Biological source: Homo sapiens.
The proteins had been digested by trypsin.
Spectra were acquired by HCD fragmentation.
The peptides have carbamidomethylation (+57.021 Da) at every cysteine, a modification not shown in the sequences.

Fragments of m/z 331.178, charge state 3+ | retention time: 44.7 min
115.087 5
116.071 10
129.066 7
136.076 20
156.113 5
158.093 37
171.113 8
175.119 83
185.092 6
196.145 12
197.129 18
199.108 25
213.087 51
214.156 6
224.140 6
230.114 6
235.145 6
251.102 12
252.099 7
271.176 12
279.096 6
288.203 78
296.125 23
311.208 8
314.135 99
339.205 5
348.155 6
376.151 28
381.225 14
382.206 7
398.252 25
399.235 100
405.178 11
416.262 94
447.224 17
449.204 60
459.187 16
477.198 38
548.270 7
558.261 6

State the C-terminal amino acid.
Arginine [R].

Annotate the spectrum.
y1 at 175.119, y2 at 288.203, y3 at 416.262, b2 at 199.108, b3 at 314.135, b4 at 477.198, y1-NH3 at 158.093, y2-NH3 at 271.176, y3-H2O at 398.252, y3-NH3 at 399.235, b3-H2O at 296.125, b4-H2O at 459.187, b5-H2O at 558.261, a2 at 171.113, a4 at 449.204, internal PD-CO at 185.092, internal PD at 213.087, internal DY-CO at 251.102, internal DY at 279.096, internal PDY at 376.151, imm(Y) at 136.076

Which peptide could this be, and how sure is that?
TPDYVQIR, secure

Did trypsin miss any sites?
Count: 0.

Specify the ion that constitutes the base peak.
m/z 399.235 is labelled y3-NH3, which refers to the last 3 residues (QIR), charge 1+ after loss of ammonia.

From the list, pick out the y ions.
y1, y2 and y3.